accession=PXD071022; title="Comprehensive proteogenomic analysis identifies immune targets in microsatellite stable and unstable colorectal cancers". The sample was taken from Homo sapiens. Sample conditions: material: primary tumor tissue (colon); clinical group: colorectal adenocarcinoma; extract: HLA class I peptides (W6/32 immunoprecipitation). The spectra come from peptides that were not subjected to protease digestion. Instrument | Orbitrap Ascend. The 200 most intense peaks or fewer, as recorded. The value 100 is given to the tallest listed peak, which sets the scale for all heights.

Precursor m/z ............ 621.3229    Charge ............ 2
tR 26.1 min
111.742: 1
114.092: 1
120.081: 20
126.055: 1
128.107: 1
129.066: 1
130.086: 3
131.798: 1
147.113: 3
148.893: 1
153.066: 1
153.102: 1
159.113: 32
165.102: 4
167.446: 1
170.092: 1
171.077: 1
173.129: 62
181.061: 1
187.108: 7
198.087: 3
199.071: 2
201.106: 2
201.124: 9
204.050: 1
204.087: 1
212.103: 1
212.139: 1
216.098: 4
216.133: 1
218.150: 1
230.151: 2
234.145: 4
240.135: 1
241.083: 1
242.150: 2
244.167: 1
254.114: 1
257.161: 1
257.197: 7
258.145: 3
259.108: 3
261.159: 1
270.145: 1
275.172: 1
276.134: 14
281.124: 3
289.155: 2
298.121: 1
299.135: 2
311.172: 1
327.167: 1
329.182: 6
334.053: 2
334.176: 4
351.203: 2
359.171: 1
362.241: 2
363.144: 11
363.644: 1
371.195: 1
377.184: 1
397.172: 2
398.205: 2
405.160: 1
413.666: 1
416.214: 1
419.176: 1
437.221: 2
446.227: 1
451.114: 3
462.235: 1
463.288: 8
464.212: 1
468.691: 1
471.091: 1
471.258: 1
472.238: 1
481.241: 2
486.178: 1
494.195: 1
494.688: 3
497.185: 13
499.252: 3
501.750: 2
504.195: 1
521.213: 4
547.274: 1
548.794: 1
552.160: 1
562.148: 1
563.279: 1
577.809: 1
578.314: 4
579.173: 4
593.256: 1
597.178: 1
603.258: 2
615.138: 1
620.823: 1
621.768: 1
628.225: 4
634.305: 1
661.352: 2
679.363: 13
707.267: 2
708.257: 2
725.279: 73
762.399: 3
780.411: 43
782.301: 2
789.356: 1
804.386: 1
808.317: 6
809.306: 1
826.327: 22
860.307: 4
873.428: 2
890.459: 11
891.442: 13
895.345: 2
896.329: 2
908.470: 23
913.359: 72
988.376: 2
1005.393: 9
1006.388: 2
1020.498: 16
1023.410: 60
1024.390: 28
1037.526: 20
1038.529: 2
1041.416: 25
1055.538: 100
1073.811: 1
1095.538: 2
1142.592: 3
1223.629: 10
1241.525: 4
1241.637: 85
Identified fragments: 147.113 = y1 +K, 234.145 = y2 +S, 362.241 = y3 +K, 463.288 = y4 +T, 578.314 = y5 +D, 679.363 = y6 +T, 780.411 = y7 +T, 908.470 = y8 +Q, 1055.538 = y9 +F, 577.809 = y10++ +V, 187.108 = b2 +SV, 334.176 = b3 +F, 462.235 = b4 +Q, 563.279 = b5 +T, 1095.538 = b10, 130.086 = y1-NH3, 216.133 = y2-H2O, 661.352 = y6-H2O, 762.399 = y7-H2O, 890.459 = y8-H2O, 891.442 = y8-NH3, 446.227 = y8-NH3++, 1037.526 = y9-H2O, 159.113 = a2, 1241.637 = precursor, 359.171 = FQT-H2O internal, 377.184 = FQT internal, 419.176 = TTDT internal, 120.081 = immonium F, 1038.529 = y9-H2O 13C
Best candidate: SVFQTTDTKSK - very strong, 99%
Calculated monoisotopic mass: 1240.6299 Da
Matched intensity: 41%
Cleavages seen: 10 of 10
From protein: Short coiled-coil protein (SCOC, Q9UIL1)
Location: 147-157
Precursor neutral mass: 1240.631 Da
Stretches of unproven order: none